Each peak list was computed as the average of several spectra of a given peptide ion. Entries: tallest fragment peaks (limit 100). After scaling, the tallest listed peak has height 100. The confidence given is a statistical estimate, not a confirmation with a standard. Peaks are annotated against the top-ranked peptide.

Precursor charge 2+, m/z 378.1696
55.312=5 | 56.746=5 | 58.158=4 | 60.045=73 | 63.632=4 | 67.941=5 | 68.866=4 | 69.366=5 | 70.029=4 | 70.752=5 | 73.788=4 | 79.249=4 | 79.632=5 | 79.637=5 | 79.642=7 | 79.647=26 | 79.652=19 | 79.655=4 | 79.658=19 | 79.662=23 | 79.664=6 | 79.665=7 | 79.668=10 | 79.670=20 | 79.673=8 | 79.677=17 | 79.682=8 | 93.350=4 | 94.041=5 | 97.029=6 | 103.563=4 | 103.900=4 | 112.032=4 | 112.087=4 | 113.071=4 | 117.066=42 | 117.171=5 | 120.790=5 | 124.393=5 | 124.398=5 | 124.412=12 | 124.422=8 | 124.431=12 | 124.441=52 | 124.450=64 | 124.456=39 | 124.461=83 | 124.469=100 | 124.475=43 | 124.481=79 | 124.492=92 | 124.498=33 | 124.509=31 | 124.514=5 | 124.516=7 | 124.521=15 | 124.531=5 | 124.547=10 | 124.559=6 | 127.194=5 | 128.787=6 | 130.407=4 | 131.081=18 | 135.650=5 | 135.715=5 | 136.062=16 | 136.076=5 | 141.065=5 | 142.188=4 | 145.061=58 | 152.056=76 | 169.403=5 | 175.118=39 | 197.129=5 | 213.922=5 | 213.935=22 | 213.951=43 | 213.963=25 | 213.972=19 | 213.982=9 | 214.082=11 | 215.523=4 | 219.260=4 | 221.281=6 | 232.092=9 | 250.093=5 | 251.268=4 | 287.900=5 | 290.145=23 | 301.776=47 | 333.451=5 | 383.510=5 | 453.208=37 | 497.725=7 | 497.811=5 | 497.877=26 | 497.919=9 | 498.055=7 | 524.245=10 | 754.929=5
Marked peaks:
- 175.118: y1 +R
- 290.145: y2 +D
- 453.208: y3 +Y
- 524.245: y4 +A
- 145.061: b2 +SG
- 232.092: b3 +S
- 214.082: b3-H2O
- 60.045: a1
- 117.066: a2
- 112.087: imm R-NH3
- 136.076: imm Y
ID: SGSAYDR (confidence 99%)
PTMs: none; Chemical formula: C30H46N10O13; Species: Escherichia coli

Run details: The analysed material came from Escherichia coli. Fragmentation technique: HCD.